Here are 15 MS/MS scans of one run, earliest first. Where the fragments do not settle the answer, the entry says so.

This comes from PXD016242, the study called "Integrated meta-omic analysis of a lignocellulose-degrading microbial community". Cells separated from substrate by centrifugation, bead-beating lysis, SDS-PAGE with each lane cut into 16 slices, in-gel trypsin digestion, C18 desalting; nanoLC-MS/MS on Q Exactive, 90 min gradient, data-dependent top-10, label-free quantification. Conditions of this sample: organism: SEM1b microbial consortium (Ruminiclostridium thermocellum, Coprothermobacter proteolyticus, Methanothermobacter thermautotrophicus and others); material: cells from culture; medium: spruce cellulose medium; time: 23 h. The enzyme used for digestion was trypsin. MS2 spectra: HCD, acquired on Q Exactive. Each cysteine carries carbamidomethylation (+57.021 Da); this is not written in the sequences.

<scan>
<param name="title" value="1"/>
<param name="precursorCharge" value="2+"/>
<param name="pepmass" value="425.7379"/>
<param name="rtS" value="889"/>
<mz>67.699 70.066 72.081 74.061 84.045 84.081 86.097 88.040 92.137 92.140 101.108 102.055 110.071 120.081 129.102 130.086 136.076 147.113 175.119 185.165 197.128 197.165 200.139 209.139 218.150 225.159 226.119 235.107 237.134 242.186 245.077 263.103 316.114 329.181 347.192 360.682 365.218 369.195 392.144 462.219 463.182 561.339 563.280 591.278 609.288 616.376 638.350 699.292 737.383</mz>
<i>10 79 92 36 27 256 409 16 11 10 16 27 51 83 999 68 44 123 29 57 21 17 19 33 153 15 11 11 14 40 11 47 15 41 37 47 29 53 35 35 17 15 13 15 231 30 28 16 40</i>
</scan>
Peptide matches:
  LKFDEAK [0.95]
Annotated peaks: 84.045: immonium E-H2O, 84.081: immonium K-NH3, 86.097: immonium L/I, 88.040: immonium D, 101.108: immonium K, 102.055: immonium E, 120.081: immonium F, 129.102: y_1-H2O, 130.086: y_1-NH3, 147.113: y_1, 200.139: y_2-H2O, 218.150: y_2, 225.159: b_2-NH3, 242.186: b_2, 316.114: internal-DEA, 329.181: y_3-H2O, 347.192: y_3, 360.682: y_6-NH3^2+, 369.195: y_6^2+, 392.144: internal-FDE, 462.219: y_4, 463.182: internal-FDEA, 591.278: y_5-H2O, 609.288: y_5, 737.383: y_6

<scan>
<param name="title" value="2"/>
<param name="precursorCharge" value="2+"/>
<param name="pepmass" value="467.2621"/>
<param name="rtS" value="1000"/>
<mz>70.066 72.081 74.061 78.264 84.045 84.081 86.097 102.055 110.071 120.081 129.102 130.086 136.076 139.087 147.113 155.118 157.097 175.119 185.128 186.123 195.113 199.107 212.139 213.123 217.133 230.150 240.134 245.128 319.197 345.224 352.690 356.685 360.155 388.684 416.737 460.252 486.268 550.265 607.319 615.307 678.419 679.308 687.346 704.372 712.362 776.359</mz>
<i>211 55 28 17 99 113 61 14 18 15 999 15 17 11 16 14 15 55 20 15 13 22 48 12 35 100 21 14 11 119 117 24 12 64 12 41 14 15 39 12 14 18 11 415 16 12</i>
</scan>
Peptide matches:
  TKPFDGIR [0.98]
Annotated peaks: 70.066: immonium P, 74.061: a_1, 84.081: immonium K-NH3, 86.097: immonium L/I, 120.081: immonium F, 175.119: y_1, 212.139: b_2-H2O, 213.123: b_2-NH3, 217.133: internal-PF-CO, 230.150: b_2, 245.128: internal-PF, 345.224: y_3, 352.690: y_6^2+, 360.155: internal-PFD, 416.737: y_7^2+, 460.252: y_4, 607.319: y_5, 687.346: y_6-NH3, 704.372: y_6

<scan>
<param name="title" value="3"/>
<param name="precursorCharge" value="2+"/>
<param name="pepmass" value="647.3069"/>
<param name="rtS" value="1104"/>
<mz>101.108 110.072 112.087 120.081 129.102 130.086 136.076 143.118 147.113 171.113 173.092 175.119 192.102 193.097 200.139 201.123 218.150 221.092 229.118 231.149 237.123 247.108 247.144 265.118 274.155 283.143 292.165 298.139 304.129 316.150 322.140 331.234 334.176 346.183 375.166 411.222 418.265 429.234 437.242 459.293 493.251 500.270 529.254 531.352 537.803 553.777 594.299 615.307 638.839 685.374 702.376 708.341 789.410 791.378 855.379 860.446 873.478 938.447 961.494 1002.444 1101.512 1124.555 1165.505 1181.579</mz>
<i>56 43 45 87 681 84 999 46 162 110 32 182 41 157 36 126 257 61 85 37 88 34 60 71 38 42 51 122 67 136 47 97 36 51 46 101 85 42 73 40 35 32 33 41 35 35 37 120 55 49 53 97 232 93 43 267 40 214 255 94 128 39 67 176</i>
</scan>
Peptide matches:
  KYFM[Oxidation]NTFGNR [0.99]
Annotated peaks: 101.108: a_1, 112.087: immonium R-NH3, 120.081: immonium F, 136.076: immonium Y, 175.119: y_1, 274.155: b_2-H2O, 292.165: b_2, 346.183: y_3, 493.251: y_4, 594.299: y_5, 615.307: p-CH4SO^2+, 708.341: y_6, 791.378: y_7-CH4SO, 855.379: y_7, 938.447: y_8-CH4SO, 1002.444: y_8, 1101.512: y_9-CH4SO, 1165.505: y_9
Probably co-isolated: IGYTASNEQIAK (2+), giving 147.113: y_1, 171.113: b_2, 218.150: y_2, 331.234: y_3, 334.176: b_3, 459.293: y_4, 702.376: y_6, 789.410: y_7, 860.446: y_8, 961.494: y_9, 1124.555: y_10, 1181.579: y_11

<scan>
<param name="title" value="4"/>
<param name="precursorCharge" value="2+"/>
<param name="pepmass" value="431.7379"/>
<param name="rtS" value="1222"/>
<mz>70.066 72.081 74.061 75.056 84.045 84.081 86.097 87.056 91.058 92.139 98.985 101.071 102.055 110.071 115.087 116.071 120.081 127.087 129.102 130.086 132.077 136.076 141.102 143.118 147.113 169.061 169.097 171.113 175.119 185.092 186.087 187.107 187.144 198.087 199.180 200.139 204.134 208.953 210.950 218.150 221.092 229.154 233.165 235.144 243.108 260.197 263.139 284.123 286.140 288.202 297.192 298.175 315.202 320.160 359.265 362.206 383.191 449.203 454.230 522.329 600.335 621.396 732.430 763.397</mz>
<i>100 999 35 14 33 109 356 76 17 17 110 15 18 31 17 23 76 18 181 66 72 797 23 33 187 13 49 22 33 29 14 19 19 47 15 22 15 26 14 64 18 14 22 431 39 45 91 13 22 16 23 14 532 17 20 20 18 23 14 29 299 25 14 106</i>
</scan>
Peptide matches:
  VYGIDPAK [0.90]
Annotated peaks: 70.066: immonium P, 72.081: immonium V, 84.081: immonium K-NH3, 86.097: immonium L/I, 129.102: y_1-H2O, 130.086: y_1-NH3, 136.076: immonium Y, 141.102: internal-PA-CO, 143.118: internal-GI-CO, 147.113: y_1, 169.097: internal-PA, 171.113: internal-GI, 200.139: y_2-H2O, 218.150: y_2, 221.092: internal-YG, 235.144: a_2, 263.139: b_2, 284.123: internal-DPA, 286.140: internal-GID, 297.192: y_3-H2O, 298.175: y_3-NH3, 315.202: y_3, 320.160: b_3, 383.191: internal-GIDP, 449.203: internal-YGID, 600.335: y_6, 763.397: y_7

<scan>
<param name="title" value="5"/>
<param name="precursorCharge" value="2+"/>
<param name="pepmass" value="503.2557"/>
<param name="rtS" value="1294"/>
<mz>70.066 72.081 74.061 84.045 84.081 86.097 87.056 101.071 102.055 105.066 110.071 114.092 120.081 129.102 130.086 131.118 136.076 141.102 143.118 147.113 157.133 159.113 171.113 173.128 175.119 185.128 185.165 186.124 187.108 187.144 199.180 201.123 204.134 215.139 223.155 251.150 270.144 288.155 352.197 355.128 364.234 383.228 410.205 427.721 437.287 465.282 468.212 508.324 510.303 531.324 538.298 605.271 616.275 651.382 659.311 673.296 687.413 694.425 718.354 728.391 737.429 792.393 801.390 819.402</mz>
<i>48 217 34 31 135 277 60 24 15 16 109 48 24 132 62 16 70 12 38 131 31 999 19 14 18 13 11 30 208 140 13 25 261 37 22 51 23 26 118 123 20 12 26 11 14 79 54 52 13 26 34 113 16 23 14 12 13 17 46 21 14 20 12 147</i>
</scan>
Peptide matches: no confident match

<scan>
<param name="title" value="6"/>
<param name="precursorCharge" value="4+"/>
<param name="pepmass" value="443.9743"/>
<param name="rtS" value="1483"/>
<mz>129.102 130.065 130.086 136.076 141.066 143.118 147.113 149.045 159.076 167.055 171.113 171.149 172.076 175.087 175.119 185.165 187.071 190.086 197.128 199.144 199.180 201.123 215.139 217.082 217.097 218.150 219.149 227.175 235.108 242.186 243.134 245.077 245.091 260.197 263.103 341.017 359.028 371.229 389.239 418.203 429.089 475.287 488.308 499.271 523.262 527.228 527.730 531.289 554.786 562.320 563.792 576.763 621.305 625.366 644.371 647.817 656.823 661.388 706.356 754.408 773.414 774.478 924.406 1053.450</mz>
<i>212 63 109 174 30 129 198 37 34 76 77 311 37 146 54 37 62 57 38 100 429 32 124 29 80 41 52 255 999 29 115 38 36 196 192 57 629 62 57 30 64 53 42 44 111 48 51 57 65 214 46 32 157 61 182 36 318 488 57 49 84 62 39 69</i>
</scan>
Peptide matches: unknown

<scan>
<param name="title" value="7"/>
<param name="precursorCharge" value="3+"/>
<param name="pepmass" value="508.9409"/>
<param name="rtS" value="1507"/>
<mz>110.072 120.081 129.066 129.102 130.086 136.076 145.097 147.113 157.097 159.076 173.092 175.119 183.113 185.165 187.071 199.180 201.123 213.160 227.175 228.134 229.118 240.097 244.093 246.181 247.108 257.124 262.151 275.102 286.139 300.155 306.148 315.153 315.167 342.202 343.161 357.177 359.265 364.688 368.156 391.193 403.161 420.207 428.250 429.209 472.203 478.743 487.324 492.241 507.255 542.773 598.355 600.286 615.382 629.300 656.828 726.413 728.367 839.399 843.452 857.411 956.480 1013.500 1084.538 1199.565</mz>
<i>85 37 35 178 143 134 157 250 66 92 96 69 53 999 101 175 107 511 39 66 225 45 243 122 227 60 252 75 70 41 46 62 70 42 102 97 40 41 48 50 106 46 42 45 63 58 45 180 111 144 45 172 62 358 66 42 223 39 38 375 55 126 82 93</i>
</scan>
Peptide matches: unassigned

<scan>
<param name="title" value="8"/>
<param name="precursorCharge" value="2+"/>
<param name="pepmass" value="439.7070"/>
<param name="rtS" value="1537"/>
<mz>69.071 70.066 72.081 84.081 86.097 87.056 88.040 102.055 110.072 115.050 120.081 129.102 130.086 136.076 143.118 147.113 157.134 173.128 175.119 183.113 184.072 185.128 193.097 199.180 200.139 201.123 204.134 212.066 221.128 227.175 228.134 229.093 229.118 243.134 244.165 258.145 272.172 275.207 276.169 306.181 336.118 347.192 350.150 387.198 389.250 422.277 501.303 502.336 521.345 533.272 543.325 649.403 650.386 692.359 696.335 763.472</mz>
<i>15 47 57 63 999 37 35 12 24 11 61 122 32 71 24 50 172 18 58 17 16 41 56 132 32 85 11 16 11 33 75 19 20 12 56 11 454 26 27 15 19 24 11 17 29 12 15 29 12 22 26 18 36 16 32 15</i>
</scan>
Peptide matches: unassigned

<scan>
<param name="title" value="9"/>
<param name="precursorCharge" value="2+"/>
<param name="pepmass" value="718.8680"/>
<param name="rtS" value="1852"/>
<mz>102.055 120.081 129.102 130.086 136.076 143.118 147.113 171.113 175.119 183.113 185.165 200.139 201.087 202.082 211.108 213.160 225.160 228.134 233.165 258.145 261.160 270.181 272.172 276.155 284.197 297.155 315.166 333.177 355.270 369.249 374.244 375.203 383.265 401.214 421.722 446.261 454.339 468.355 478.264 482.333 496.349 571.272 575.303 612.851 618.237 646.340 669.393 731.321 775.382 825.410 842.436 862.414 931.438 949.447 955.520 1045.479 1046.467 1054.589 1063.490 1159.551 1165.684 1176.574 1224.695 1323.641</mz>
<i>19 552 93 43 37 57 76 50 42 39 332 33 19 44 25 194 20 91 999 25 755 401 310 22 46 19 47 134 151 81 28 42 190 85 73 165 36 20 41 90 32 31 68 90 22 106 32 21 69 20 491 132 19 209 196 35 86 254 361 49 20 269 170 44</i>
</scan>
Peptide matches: unassigned
Some peaks fit a peptide that may have been co-isolated: VIGIVLPTKDEPR (2+), giving 175.119: y_1, 213.160: b_2, 270.181: b_3, 272.172: y_2, 383.265: b_4, 401.214: y_3, 482.333: b_5, 842.436: y_7, 955.520: y_8, 1054.589: y_9, 1165.684: b_11, 1224.695: y_11

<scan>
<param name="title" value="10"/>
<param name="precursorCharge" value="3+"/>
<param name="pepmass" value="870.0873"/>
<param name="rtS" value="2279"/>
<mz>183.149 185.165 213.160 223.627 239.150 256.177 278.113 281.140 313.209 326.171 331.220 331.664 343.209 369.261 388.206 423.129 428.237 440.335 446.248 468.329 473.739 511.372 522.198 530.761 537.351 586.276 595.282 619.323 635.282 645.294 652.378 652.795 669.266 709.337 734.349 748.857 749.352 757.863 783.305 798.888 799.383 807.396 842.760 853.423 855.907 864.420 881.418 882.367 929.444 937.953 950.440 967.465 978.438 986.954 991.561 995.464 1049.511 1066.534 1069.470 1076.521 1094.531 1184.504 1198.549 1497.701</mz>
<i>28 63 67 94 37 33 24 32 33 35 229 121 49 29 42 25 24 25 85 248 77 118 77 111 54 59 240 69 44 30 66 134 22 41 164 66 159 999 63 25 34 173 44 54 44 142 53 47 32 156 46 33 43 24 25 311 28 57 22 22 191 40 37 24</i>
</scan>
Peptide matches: no confident match

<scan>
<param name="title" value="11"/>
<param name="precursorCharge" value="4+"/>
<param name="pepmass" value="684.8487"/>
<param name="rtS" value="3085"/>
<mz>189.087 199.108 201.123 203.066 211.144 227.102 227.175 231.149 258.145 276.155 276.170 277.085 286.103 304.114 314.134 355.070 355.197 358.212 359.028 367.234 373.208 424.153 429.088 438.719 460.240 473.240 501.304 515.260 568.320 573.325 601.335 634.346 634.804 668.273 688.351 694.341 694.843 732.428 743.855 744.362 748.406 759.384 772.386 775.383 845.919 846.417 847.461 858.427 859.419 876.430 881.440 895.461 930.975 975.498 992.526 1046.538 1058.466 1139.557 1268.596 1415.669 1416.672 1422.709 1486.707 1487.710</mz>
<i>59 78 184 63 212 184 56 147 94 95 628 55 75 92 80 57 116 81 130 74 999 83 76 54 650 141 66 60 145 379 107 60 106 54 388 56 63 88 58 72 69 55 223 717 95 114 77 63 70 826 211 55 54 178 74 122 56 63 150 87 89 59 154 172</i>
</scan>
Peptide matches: unidentified

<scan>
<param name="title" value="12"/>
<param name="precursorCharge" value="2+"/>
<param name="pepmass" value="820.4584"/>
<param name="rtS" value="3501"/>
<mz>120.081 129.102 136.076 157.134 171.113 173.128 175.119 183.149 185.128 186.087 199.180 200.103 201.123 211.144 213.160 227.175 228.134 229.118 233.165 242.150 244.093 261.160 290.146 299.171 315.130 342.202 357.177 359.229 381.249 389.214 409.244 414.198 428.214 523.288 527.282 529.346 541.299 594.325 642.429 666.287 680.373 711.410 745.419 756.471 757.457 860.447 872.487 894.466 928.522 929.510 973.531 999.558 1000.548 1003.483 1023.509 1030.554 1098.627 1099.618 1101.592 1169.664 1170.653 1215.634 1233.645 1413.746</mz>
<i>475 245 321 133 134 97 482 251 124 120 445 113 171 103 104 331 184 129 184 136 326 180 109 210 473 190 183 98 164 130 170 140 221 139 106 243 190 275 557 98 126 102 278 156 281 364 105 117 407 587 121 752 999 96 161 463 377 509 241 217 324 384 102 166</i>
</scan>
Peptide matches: no reliable match
Some peaks fit a peptide that may have been co-isolated: LLDQAVAGDNIGALLR (2+), giving 175.119: y_1, 227.175: b_2, 342.202: b_3, 529.346: y_5, 541.299: b_5, 642.429: y_6, 756.471: y_7, 928.522: y_9, 999.558: y_10, 1098.627: y_11, 1169.664: y_12

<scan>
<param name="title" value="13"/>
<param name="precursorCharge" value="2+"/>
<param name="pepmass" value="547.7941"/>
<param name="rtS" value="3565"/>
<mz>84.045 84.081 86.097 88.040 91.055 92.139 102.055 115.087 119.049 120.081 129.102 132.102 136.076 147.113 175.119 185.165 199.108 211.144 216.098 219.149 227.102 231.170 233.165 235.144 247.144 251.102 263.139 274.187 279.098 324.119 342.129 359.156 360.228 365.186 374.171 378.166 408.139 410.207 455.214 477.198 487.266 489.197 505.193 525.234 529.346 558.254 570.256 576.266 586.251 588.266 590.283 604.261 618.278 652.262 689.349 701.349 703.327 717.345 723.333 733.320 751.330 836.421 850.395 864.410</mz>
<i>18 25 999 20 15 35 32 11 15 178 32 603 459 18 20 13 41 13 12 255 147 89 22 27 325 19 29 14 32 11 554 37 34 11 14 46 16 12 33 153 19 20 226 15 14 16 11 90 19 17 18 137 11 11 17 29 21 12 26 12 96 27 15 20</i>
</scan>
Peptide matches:
  VFIPEDYVI [0.55]
  none of these [0.45]
Annotated peaks: 84.045: immonium E-H2O, 86.097: immonium L/I, 88.040: immonium D, 102.055: immonium E, 120.081: immonium F, 132.102: y_1, 136.076: immonium Y, 199.108: internal-PE-CO, 211.144: internal-IP, 219.149: a_2, 227.102: internal-PE, 231.170: y_2, 235.144: internal-YV-CO, 247.144: b_2, 251.102: internal-DY-CO, 263.139: internal-YV, 279.098: internal-DY, 324.119: internal-PED-H2O, 342.129: internal-PED, 360.228: b_3, 378.166: internal-DYV, 408.139: internal-EDY, 455.214: internal-IPED, 505.193: internal-PEDY, 604.261: internal-PEDYV, 701.349: b_6, 717.345: y_6-H2O, 836.421: a_7, 864.410: b_7

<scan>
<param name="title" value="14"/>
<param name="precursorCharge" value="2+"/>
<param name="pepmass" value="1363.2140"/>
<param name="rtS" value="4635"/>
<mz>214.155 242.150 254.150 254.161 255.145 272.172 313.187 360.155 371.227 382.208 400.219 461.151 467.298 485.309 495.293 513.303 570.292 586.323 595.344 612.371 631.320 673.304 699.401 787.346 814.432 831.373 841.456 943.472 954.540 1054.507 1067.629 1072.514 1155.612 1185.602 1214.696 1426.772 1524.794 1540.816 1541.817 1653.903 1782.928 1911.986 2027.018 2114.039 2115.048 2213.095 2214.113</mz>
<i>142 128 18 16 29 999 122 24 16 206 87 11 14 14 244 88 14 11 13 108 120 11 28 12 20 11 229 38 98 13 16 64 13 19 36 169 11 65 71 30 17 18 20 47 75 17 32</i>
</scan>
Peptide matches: none found

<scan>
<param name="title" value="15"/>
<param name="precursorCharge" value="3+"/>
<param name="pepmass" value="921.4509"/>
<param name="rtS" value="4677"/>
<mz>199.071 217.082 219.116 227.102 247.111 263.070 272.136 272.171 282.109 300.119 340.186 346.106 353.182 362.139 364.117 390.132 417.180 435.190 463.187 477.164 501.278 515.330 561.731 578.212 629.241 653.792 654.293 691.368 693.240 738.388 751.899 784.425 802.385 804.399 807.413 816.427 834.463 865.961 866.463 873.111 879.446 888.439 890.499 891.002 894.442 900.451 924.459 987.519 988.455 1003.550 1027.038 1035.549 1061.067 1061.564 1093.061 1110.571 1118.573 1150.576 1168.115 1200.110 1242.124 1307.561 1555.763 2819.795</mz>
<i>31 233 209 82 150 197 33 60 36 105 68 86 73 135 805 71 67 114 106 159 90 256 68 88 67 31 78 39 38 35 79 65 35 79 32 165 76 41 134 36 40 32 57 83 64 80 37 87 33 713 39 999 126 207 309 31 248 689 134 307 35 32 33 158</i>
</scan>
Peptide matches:
  TDM[Oxidation]VDDPELVELVEM[Oxidation]EVRDLLNR [0.90]
Annotated peaks: 199.071: b_2-H2O, 217.082: b_2, 219.116: internal-M[Oxidation]V-CO, 227.102: internal-PE, 247.111: internal-M[Oxidation]V, 263.070: internal-DM[Oxidation], 272.136: y_2-NH3, 300.119: b_3-CH4SO, 340.186: internal-PEL, 346.106: b_3-H2O, 362.139: internal-DM[Oxidation]V, 364.117: b_3, 435.190: a_4, 463.187: b_4, 477.164: internal-DM[Oxidation]VD, 515.330: y_4, 578.212: b_5, 629.241: b_6-CH4SO, 693.240: b_6, 751.899: y_12^2+, 784.425: y_13-CH4SO^2+, 807.413: y_13-H2O^2+, 816.427: y_13^2+, 865.961: y_14^2+, 1003.550: y_17-CH4SO^2+, 1027.038: y_17-NH3^2+, 1035.549: y_17^2+, 1061.067: y_18-CH4SO^2+, 1061.564: y_18-CH4SO^2+ isotope, 1093.061: y_18^2+, 1118.573: y_19-CH4SO^2+, 1150.576: y_19^2+, 1168.115: y_20-CH4SO^2+, 1200.110: y_20^2+